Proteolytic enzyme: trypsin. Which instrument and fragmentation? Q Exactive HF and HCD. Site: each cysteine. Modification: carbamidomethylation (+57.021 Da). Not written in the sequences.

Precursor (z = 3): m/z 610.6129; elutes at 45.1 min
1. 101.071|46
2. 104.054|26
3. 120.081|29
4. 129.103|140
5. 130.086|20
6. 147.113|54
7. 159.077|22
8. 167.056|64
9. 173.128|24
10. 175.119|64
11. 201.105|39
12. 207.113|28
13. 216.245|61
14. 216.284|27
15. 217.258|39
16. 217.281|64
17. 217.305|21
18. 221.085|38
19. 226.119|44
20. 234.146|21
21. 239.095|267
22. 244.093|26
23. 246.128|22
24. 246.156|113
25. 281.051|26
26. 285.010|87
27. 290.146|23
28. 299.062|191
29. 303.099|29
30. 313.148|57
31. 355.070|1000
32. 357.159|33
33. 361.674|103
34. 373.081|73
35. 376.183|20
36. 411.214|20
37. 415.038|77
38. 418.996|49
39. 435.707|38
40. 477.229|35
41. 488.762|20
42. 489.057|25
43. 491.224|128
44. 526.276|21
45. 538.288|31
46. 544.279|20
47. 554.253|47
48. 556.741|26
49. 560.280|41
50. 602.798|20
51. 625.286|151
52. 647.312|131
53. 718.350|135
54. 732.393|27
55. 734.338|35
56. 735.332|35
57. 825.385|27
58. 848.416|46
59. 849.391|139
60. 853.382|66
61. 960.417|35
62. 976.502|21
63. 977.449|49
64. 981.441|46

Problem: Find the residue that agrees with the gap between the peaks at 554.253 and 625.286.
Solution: For a gap of 71.033, the match is alanine (A), with residue mass 71.037.

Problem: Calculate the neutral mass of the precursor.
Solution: It is 1828.817 Da, since (m/z − 1.00728) × 3 gives that value.

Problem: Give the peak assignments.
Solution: 625.286 -> b5, 849.391 -> y8, 718.350 -> y7, 647.312 -> y6, 491.224 -> b8 2+, 246.156 -> y2, 361.674 -> b6 2+, 853.382 -> b7, 175.119 -> y1, 313.148 -> b5 2+, 977.449 -> y9, 554.253 -> b4, 981.441 -> b8, 101.071 -> imm Q, 560.280 -> y5, 960.417 -> y9-NH3, 735.332 -> b13 2+, 357.159 -> internal PMQ, 825.385 -> a7, 556.741 -> b9 2+, 104.054 -> imm M

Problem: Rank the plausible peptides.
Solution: MRHEAPMQMASAQDAR (99%)

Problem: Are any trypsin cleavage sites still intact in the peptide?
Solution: 1 missed, following R2.

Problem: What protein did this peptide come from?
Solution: Ras-related protein Rab-3C (RAB3C, Q96E17), residues 1 to 16.

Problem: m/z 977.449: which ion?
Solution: The ion y9 gives the peak at m/z 977.449; it corresponds to the last 9 residues (QMASAQDAR), charge 1+.